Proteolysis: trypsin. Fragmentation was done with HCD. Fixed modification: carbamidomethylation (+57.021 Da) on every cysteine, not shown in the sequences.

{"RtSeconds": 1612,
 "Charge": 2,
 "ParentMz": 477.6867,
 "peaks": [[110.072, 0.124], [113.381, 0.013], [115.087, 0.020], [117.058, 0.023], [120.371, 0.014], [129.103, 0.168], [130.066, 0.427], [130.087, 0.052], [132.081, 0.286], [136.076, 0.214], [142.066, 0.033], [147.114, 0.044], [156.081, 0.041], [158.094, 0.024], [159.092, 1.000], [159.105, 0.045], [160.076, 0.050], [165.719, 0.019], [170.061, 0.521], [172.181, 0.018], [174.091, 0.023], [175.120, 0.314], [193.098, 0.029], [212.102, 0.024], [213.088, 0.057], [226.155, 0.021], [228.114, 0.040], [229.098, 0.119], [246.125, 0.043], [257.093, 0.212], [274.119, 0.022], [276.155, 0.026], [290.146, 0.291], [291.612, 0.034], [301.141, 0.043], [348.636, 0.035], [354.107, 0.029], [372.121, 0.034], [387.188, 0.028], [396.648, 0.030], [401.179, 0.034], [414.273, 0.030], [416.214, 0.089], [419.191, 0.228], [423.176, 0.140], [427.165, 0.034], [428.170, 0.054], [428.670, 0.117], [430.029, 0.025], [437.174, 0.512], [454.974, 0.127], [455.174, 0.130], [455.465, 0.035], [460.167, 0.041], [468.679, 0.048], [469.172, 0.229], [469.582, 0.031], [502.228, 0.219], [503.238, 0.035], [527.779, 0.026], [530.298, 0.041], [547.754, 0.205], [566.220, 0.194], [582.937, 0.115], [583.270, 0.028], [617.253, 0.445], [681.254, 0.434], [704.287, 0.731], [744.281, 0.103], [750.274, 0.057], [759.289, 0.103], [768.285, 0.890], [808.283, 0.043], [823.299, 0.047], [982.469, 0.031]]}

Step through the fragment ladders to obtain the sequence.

The precursor is at m/z 477.6867, its charge is 2+, and its neutral mass is 953.359 Da.

Here is the y series, read from the C-terminus and starting from water plus a proton (19.018):
y1 175.120: +156.102 = R
y2 290.146: +115.026 = D
y3 419.191: +129.045 = E
y4 566.220: +147.029 = M(+15.99)
y5 681.254: +115.034 = D
y6 768.285: +87.031 = S
Intact peptide (MH+) less the final y ion: 186.08 = W

The peptide WSDM[+15.9949]EDR is the match, with a theoretical mass of 953.355 Da.

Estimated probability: 99%
What each peak is: 158.094 (y1-NH3), 159.092 (immonium W), 175.120 (y1), 246.125 (a2), 274.119 (b2), 290.146 (y2), 401.179 (y3-H2O), 419.191 (y3), 468.679 (p-H2O^2+), 469.172 (p-NH3^2+), 502.228 (y4-CH4SO), 566.220 (y4), 617.253 (y5-CH4SO), 681.254 (y5), 704.287 (y6-CH4SO), 750.274 (y6-H2O), 768.285 (y6)